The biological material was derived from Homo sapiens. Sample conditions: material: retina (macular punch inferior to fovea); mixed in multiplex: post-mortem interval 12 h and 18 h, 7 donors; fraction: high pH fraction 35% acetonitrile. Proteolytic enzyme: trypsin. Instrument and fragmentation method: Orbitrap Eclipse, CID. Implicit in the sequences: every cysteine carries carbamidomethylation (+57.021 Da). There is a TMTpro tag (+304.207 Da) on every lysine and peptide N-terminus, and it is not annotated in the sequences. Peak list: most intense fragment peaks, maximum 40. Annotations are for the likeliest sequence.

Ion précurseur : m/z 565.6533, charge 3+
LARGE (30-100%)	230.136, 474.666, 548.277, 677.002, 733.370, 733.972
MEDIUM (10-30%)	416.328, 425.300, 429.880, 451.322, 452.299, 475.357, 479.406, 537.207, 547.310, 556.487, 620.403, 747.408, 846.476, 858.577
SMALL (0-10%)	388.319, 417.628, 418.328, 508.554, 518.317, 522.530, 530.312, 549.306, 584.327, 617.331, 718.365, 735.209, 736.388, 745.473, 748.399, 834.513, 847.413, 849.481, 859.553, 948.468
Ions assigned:
  747.408 y6
  846.476 y7 +V
  736.388 b4
  849.481 b5 +I
  748.399 y6 13C
Putative IDs:
1. AWSSIVYQLIPN (85%)
Monoisotopic mass: 1693.9364 Da; Neutral mass: 1693.938 Da; Peptide ends: one end was not made by the enzyme; Order taken from the database: A1-S4, Y7-N12